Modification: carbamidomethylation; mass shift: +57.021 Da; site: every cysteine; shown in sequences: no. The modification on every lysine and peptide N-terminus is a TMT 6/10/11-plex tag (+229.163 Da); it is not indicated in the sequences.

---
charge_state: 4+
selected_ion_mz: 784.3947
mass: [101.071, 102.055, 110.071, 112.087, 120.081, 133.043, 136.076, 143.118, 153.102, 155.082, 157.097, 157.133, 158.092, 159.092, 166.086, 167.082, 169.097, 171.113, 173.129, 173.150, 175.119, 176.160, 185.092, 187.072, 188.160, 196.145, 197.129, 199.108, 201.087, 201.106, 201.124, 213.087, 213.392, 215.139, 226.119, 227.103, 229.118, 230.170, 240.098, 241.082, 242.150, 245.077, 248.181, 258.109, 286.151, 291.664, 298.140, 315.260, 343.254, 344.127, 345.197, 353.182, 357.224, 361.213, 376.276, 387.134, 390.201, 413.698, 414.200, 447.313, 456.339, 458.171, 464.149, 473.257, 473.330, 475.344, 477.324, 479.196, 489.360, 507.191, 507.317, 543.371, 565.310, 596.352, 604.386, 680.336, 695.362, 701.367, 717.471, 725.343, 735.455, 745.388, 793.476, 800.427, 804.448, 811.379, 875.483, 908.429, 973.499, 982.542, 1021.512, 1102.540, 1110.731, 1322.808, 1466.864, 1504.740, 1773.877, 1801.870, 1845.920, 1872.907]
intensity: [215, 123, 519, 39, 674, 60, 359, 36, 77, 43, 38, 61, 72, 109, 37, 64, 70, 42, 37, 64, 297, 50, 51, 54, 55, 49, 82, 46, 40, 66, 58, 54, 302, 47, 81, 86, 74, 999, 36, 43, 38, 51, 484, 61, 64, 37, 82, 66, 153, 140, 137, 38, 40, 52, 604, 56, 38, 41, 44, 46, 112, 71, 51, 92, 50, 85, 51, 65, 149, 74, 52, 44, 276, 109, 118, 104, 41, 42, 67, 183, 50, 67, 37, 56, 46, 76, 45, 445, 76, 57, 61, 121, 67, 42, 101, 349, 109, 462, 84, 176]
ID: DQHDTFFLRDPAEALQLPMDYVQR
Posterior probability: 99%
Matched intensity: 52% | Protein: Phenylalanine--tRNA ligase alpha subunit (FARSA, Q9Y285) | Position in protein: 272-295 | Taxon: Homo sapiens | Order not shown by the fragments: H3-D4, F6-R9, P11-E13, L15-Q16, Y21-Q23
Fragment annotation: 101.071 (imm(Q)); 102.055 (imm(E)); 110.071 (imm(H)); 112.087 (imm(R-17)); 120.081 (imm(F)); 136.076 (imm(Y)); 158.092 (y1-17); 175.119 (y1); 230.170 (cleaved tag); 286.151 (y2-17); 298.140 (internal PAE); 344.127 (internal PMD); 345.197 (b1); 413.698 (b5^2+); 414.200 (b5^2+ M+1); 473.257 (b2); 507.191 (internal PMDY); 565.310 (y4); 680.336 (y5); 695.362 (b9^2+); 725.343 (b4); 811.379 (y6); 908.429 (y7); 1021.512 (y8); 1504.740 (b10); 1773.877 (a13); 1801.870 (b13); 1872.907 (b14)

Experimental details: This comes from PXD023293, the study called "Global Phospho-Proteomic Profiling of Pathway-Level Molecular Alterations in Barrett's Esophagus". The specimen is from Homo sapiens. Conditions of this sample: material: esophageal biopsy; multiplexed: Barrett's esophagus, paired adjacent normal and non-Barrett's control biopsies. Digestion protease: trypsin. Instrument | Q Exactive HF-X. These are deconvoluted peaks, so an ion of higher charge, the precursor included, can appear at its 1+ m/z.